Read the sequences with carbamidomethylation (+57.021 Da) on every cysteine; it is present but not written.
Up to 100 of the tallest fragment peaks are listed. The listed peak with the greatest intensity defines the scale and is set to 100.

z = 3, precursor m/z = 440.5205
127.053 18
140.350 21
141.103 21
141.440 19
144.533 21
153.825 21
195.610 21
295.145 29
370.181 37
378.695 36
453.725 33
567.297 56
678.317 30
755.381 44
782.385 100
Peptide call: NEDWADPWMR
Match confidence: 60%
Precursor neutral mass: 1318.540 Da
Marked peaks: 295.145 = y4++

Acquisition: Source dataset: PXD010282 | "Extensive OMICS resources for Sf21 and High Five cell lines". Organisms in this study: Spodoptera frugiperda and Trichoplusia ni. Conditions of this sample: strain: High Five; material: cells; extract: tryptic peptides, high pH reversed-phase prefractionated; method: MaxQuant Andromeda peak list, HCD FTMS. Enzymatic digestion was performed using trypsin. The software merged each recognised isotope cluster into one peak at charge 1.